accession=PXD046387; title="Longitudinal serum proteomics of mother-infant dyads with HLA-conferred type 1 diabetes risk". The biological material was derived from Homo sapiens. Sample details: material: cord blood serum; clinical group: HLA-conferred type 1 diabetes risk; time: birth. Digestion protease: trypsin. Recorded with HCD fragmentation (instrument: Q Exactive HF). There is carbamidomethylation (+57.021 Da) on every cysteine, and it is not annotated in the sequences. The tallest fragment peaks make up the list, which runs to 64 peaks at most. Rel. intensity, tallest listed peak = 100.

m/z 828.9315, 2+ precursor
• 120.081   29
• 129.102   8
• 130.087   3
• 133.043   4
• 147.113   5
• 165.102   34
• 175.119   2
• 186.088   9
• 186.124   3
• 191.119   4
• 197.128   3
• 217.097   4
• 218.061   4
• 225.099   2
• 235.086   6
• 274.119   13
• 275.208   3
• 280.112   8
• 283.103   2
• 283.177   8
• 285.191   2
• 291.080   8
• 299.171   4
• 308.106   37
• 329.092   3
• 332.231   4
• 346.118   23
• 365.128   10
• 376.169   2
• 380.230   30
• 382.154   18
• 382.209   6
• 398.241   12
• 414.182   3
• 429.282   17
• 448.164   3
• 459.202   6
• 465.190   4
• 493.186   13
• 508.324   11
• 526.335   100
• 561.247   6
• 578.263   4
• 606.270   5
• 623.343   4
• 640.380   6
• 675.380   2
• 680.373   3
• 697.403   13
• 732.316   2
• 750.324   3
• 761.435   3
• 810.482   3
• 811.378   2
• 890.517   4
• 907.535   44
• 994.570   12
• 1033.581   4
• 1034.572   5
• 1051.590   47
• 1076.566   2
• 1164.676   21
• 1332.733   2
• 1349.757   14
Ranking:
1. FCGQLGSPLGNPPGKK (prob. 0.99)
Calculated mass: 1655.8454 Da
Explained intensity: 77%
Species: Homo sapiens
Order not fixed by the main ion series: F1-C2
Ions assigned:
- 147.113: y1 +K
- 275.208: y2 +K
- 332.231: y3 +G
- 429.282: y4 +P
- 526.335: y5 +P
- 640.380: y6 +N
- 697.403: y7 +G
- 810.482: y8 +L
- 907.535: y9 +P
- 994.570: y10 +S
- 1051.590: y11 +G
- 1164.676: y12 +L
- 1349.757: y14 +GQ
- 675.380: y14++
- 308.106: b2 +FC
- 365.128: b3 +G
- 493.186: b4 +Q
- 606.270: b5 +L
- 750.324: b7 +GS
- 129.102: y1-H2O
- 130.087: y1-NH3
- 680.373: y7-NH3
- 890.517: y9-NH3
- 1033.581: y11-H2O
- 1034.572: y11-NH3
- 1332.733: y14-NH3
- 732.316: b7-H2O
- 280.112: a2
- 465.190: a4
- 186.088: GQ internal
- 186.124: GK internal
- 218.061: CG internal
- 283.177: PGK internal
- 299.171: GQL internal
- 346.118: CGQ internal
- 380.230: PPGK internal
- 382.209: PLGN internal
- 459.202: CGQL internal
- 120.081: imm. F
- 133.043: imm. C(cam)